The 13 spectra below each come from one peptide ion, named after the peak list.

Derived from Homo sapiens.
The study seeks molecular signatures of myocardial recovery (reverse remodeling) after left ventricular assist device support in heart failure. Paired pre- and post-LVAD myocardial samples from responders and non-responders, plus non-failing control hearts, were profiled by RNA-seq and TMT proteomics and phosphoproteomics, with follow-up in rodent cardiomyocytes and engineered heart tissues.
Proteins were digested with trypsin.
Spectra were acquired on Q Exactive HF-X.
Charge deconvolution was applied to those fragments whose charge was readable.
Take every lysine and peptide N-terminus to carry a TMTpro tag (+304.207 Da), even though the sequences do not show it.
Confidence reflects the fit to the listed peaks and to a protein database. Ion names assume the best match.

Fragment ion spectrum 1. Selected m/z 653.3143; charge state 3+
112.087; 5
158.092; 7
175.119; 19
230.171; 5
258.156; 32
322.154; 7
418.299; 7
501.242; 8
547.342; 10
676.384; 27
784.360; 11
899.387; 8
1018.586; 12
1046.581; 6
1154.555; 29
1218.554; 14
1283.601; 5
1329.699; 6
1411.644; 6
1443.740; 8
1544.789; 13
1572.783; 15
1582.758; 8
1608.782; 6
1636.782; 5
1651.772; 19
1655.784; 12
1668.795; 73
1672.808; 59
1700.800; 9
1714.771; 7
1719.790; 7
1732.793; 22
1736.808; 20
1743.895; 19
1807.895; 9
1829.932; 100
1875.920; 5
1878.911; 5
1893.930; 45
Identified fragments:
- 175.119: y1
- 322.154: y2
- 418.299: b1
- 547.342: b2
- 676.384: b3
- 1046.581: b6
- 1636.782: b11
- 158.092: y1-NH3
- 258.156: y2-CH4SO
- 501.242: y4-CH4SO
- 1218.554: y10-CH4SO
- 1329.699: b9-CH4SO
- 1443.740: b10-CH4SO
- 1572.783: b11-CH4SO
- 1018.586: a6
- 1608.782: a11
- 112.087: R-NH3 immonium
Proposed peptide: IEEVRDAM[Oxidation]ENEM[Oxidation]R (90%)
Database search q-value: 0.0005

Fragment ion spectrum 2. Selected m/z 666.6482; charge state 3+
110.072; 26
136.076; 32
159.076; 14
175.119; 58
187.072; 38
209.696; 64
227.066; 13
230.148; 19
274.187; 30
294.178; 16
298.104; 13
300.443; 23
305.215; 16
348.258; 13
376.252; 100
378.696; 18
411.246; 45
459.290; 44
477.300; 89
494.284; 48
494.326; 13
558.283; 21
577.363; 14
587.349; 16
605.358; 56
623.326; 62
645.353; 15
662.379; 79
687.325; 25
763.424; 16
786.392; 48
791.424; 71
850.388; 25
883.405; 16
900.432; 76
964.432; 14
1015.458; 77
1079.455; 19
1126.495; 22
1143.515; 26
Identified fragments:
- 175.119: y1
- 274.187: y2
- 411.246: y3
- 558.283: y4
- 687.325: y5
- 850.388: y6
- 964.432: y7
- 1079.455: y8
- 376.252: b1
- 477.300: b2
- 605.358: b3
- 662.379: b4
- 791.424: b5
- 494.284: y4-CH4SO
- 623.326: y5-CH4SO
- 786.392: y6-CH4SO
- 900.432: y7-CH4SO
- 1015.458: y8-CH4SO
- 1143.515: y9-CH4SO
- 459.290: b2-H2O
- 587.349: b3-H2O
- 645.353: b4-NH3
- 348.258: a1
- 577.363: a3
- 763.424: a5
- 159.076: int GE-CO
- 187.072: int GE
- 110.072: H immonium
- 136.076: Y immonium
- 305.215: cleaved tag
Proposed peptide: ATQGEQDNYEM[Oxidation]HVR (99%)
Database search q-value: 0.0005

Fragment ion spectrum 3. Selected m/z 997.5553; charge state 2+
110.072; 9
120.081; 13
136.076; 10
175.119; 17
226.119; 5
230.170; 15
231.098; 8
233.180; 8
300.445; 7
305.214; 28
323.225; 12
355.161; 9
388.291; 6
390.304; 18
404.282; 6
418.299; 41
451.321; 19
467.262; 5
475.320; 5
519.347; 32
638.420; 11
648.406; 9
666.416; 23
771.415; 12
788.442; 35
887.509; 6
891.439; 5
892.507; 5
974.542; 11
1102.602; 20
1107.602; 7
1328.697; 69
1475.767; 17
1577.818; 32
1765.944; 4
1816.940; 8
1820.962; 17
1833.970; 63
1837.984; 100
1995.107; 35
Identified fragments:
- 175.119: y1
- 788.442: y7
- 887.509: y8
- 974.542: y9
- 1102.602: y10
- 1328.697: y12
- 1475.767: y13
- 418.299: b1
- 519.347: b2
- 666.416: b3
- 892.507: b5
- 1107.602: b7
- 771.415: y7-NH3
- 648.406: b3-H2O
- 390.304: a1
- 638.420: a3
- 226.119: int PGA
- 355.161: int PEQ
- 467.262: int PGALQ
- 120.081: F immonium
- 305.214: cleaved tag
Proposed peptide: LTFPEQSVPGALQFR (99%)
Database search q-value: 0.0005

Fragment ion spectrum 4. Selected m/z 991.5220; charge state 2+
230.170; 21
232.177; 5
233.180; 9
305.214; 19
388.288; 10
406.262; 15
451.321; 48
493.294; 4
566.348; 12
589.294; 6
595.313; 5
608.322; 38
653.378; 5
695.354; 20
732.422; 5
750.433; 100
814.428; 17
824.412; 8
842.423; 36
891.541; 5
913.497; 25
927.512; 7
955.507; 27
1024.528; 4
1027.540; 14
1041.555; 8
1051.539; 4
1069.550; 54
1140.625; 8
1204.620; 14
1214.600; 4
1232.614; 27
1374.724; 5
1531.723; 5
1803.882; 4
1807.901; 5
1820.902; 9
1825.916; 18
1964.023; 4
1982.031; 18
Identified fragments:
- 451.321: y1
- 566.348: y2
- 653.378: y3
- 750.433: y4
- 913.497: y5
- 1027.540: y6
- 1140.625: y7
- 1374.724: y9
- 406.262: b1
- 493.294: b2
- 608.322: b3
- 695.354: b4
- 842.423: b5
- 955.507: b6
- 1069.550: b7
- 1232.614: b8
- 1531.723: b11
- 732.422: y4-H2O
- 824.412: b5-H2O
- 1051.539: b7-H2O
- 1214.600: b8-H2O
- 814.428: a5
- 927.512: a6
- 1041.555: a7
- 1204.620: a8
- 1982.031: precursor
- 305.214: cleaved tag
Proposed peptide: TSDSFLNYPSDK (99%)
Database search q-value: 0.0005

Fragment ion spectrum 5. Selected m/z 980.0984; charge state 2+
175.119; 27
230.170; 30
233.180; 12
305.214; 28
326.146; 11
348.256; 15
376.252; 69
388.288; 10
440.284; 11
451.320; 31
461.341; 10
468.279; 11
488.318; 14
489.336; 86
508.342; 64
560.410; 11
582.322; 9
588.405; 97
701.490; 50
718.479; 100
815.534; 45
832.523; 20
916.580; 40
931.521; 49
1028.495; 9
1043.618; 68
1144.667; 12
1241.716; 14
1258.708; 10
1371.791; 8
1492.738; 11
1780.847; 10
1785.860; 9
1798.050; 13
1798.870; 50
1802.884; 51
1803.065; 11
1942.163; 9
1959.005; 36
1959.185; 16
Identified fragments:
- 451.320: y1
- 508.342: y2
- 718.479: y4
- 832.523: y5
- 1043.618: y7
- 1144.667: y8
- 1258.708: y9
- 1371.791: y10
- 376.252: b1
- 489.336: b2
- 588.405: b3
- 701.490: b4
- 815.534: b5
- 916.580: b6
- 1241.716: b9
- 348.256: a1
- 461.341: a2
- 560.410: a3
- 1959.185: precursor
- 326.146: int PNN
- 305.214: cleaved tag
Proposed peptide: ALVLNTPNNPLGK (99%)
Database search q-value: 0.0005

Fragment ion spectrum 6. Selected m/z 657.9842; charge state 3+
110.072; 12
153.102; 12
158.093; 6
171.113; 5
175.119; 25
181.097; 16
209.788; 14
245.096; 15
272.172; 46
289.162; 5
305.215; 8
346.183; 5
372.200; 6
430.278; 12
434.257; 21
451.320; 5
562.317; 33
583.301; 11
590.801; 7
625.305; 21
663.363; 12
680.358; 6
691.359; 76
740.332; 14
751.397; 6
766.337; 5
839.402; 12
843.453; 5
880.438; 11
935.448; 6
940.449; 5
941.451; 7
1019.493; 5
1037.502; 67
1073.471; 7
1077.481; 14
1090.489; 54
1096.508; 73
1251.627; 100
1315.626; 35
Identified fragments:
- 175.119: y1
- 272.172: y2
- 625.305: y5
- 740.332: y6
- 839.402: y7
- 940.449: y8
- 1037.502: y9
- 434.257: b1
- 562.317: b2
- 691.359: b3
- 935.448: b5
- 158.093: y1-NH3
- 1019.493: y9-H2O
- 663.363: a3
- 245.096: int PM[Oxidation]
- 110.072: H immonium
- 305.215: cleaved tag
Proposed peptide: EQEPM[Oxidation]PTVDSHEPR (99%)
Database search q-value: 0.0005

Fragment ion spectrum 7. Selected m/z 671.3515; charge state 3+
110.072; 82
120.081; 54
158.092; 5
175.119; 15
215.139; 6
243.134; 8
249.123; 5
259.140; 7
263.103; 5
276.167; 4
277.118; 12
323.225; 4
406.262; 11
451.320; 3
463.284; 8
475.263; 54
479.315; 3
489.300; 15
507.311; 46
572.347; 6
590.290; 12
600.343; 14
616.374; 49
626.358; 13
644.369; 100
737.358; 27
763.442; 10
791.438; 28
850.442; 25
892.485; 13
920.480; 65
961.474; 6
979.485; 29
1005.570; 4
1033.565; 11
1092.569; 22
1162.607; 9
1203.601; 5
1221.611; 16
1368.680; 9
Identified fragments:
- 175.119: y1
- 276.167: y2
- 475.263: y4
- 590.290: y5
- 737.358: y6
- 850.442: y7
- 979.485: y8
- 1092.569: y9
- 1221.611: y10
- 1368.680: y11
- 406.262: b1
- 507.311: b2
- 644.369: b3
- 791.438: b4
- 920.480: b5
- 1033.565: b6
- 1162.607: b7
- 158.092: y1-NH3
- 259.140: y2-NH3
- 961.474: y8-H2O
- 1203.601: y10-H2O
- 489.300: b2-H2O
- 626.358: b3-H2O
- 479.315: a2
- 616.374: a3
- 763.442: a4
- 892.485: a5
- 1005.570: a6
- 215.139: int EI-CO
- 243.134: int EI
- 249.123: int FE-CO
- 263.103: int FD
- 277.118: int FE
- 110.072: H immonium
- 120.081: F immonium
Proposed peptide: TTHFEIEIFDAQTR (99%)
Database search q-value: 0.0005

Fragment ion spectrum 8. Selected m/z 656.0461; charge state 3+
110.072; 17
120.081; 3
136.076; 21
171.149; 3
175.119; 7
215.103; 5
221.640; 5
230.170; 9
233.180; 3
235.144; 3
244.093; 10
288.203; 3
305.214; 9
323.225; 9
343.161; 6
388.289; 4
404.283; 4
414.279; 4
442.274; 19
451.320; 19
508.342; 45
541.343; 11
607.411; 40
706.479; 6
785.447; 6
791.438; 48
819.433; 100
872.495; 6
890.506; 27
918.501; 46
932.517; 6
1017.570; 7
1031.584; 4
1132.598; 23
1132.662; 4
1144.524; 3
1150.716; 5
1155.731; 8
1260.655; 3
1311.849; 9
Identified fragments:
- 451.320: y1
- 508.342: y2
- 607.411: y3
- 706.479: y4
- 442.274: b1
- 221.640: b1^2+
- 541.343: b2
- 819.433: b4
- 918.501: b5
- 1017.570: b6
- 1132.598: b7
- 1260.655: b8
- 414.279: a1
- 791.438: a4
- 890.506: a5
- 215.103: int VD
- 244.093: int DQ
- 343.161: int VDQ
- 110.072: H immonium
- 136.076: Y immonium
- 305.214: cleaved tag
Proposed peptide: HVDYVVDQVVGK (99%)
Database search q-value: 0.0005

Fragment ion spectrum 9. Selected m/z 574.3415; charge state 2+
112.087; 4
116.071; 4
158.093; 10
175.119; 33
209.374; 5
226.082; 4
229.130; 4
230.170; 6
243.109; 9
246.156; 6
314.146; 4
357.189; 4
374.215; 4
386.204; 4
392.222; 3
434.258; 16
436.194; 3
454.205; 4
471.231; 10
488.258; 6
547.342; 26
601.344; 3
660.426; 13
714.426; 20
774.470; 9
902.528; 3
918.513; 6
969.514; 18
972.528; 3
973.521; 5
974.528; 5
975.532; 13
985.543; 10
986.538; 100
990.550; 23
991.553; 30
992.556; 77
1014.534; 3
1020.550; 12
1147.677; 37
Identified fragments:
- 175.119: y1
- 246.156: y2
- 374.215: y3
- 488.258: y4
- 601.344: y5
- 714.426: y6
- 434.258: b1
- 547.342: b2
- 660.426: b3
- 774.470: b4
- 902.528: b5
- 158.093: y1-NH3
- 229.130: y2-NH3
- 357.189: y3-NH3
- 471.231: y4-NH3
- 1147.677: precursor
- 314.146: int NQA
- 112.087: R-NH3 immonium
Proposed peptide: ELINQAR (99%)
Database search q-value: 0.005

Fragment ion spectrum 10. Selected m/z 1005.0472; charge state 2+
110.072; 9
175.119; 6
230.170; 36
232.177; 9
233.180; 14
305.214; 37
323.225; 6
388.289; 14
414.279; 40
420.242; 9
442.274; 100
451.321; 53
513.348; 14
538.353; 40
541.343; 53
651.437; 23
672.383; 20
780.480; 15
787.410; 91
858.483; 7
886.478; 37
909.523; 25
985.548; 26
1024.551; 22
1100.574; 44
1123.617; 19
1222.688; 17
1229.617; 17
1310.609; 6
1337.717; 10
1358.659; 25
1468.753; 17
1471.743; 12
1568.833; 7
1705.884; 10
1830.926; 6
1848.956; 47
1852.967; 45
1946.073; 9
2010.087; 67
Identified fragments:
- 451.321: y1
- 538.353: y2
- 651.437: y3
- 780.480: y4
- 909.523: y5
- 1024.551: y6
- 1123.617: y7
- 1222.688: y8
- 1337.717: y9
- 1468.753: y10
- 442.274: b1
- 541.343: b2
- 672.383: b3
- 787.410: b4
- 886.478: b5
- 985.548: b6
- 1100.574: b7
- 1229.617: b8
- 1358.659: b9
- 1471.743: b10
- 414.279: a1
- 513.348: a2
- 858.483: a5
- 110.072: H immonium
- 305.214: cleaved tag
Proposed peptide: HVMDVVDEELSK (99%)
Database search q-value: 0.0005

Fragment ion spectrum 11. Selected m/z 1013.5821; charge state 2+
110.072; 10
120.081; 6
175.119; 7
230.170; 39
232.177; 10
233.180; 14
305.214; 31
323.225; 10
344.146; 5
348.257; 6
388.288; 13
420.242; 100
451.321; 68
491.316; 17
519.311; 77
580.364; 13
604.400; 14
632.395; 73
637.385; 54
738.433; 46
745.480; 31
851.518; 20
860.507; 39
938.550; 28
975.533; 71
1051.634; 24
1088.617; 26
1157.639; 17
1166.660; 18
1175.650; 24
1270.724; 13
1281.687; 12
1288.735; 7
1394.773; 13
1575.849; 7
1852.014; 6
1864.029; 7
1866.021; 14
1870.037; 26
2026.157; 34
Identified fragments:
- 451.321: y1
- 580.364: y2
- 637.385: y3
- 738.433: y4
- 851.518: y5
- 938.550: y6
- 1051.634: y7
- 1166.660: y8
- 1281.687: y9
- 1394.773: y10
- 420.242: b1
- 519.311: b2
- 632.395: b3
- 745.480: b4
- 860.507: b5
- 975.533: b6
- 1088.617: b7
- 1175.650: b8
- 1288.735: b9
- 1575.849: b12
- 1157.639: b8-H2O
- 1270.724: b9-H2O
- 491.316: a2
- 604.400: a3
- 2026.157: precursor
- 344.146: int LDD
- 305.214: cleaved tag
Proposed peptide: DVILDDLSLTGEK (99%)
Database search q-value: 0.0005

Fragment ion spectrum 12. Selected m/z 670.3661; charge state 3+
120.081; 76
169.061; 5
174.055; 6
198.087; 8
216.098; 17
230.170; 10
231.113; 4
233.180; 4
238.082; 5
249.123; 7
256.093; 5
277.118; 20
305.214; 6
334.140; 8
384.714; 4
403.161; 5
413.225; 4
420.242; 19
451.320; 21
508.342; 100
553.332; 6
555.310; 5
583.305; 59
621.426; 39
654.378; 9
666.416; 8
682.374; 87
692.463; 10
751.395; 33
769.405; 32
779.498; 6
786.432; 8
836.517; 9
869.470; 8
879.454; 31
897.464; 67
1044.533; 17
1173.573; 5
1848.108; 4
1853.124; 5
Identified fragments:
- 451.320: y1
- 508.342: y2
- 621.426: y3
- 692.463: y4
- 779.498: y5
- 836.517: y6
- 420.242: b1
- 583.305: b2
- 682.374: b3
- 769.405: b4
- 897.464: b5
- 1044.533: b6
- 1173.573: b7
- 751.395: b4-H2O
- 879.454: b5-H2O
- 555.310: a2
- 654.378: a3
- 869.470: a5
- 198.087: int SQ-H2O
- 216.098: int SQ
- 249.123: int FE-CO
- 277.118: int FE
- 334.140: int FEG
- 120.081: F immonium
- 305.214: cleaved tag
Proposed peptide: DYVSQFEGSALGK (99%)
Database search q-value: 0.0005

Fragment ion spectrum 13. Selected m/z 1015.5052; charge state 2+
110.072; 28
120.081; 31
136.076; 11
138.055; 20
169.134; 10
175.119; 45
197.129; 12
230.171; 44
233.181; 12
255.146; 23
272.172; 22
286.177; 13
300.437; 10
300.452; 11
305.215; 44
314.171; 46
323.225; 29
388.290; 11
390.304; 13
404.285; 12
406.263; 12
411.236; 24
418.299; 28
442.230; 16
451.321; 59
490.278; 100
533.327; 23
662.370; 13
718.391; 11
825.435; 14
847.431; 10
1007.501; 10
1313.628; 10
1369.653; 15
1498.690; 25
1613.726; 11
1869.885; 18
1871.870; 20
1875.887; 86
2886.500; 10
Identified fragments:
- 175.119: y1
- 272.172: y2
- 490.278: y4
- 718.391: y6
- 847.431: y7
- 418.299: b1
- 533.327: b2
- 662.370: b3
- 825.435: b4
- 255.146: y2-NH3
- 390.304: a1
- 120.081: F immonium
- 136.076: Y immonium
- 305.215: cleaved tag
Proposed peptide: LDEYTQEEIDAFPR (99%)
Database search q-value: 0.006